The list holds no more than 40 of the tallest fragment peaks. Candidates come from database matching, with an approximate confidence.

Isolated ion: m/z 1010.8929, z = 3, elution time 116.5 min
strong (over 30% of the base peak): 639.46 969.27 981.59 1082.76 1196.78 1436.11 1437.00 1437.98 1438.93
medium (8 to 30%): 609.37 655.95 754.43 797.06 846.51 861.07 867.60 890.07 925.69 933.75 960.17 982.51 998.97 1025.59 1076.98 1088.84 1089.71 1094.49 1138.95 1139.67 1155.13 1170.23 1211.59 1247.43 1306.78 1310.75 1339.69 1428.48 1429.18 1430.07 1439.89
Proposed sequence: (tmtpro)-GSGGEWK(tmtpro)GPQVSSALNLDTSK(tmtpro) (confidence 99%)
Mods: a TMTpro tag on the N-terminus, a TMTpro tag on K7 and a TMTpro tag on K21
Formula: C114[13C]21H219N29[15N]6O42
Calculated mass: 3029.6603 Da
Error: -1.1 ppm
Intensity explained: 46%
Bonds covered: 12 of 20
From protein: Neuroblast differentiation-associated protein AHNAK (AHNAK, Q09666)
Position in protein: 5592-5612
Organism: Homo sapiens
Neutral mass: 3029.657 Da
Labelled peaks:
m/z 639.46: y3
m/z 655.95: b7(2+)
m/z 754.43: y4
m/z 797.06: b10(2+)
m/z 846.51: b11(2+)
m/z 861.07: y14(2+)
m/z 867.60: y5
m/z 890.07: b12(2+)
m/z 933.75: b13(2+)
m/z 960.17: b14-H2O(2+)
m/z 969.27: b14(2+)
m/z 981.59: y6
m/z 982.51: y6 M+1
m/z 1025.59: b15(2+)
m/z 1082.76: b16(2+)
m/z 1170.23: y16(2+)
m/z 1196.78: b18(2+)
m/z 1247.43: b19(2+)
m/z 1310.75: b7
m/z 1339.69: y10

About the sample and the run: Organism(s): Homo sapiens. Experimental condition: strain: HEK293A; material: cells; extract: streptavidin pulldown of biotinylated proteins; multiplexed conditions: Galphaq(Q209L)-TurboID, Galphaq(wild type)-TurboID, TurboID-CaaX control. For digestion, trypsin was used. Instrument = Orbitrap Fusion; fragmentation = CID. The fragment scans are low resolution (about ±0.5 m/z).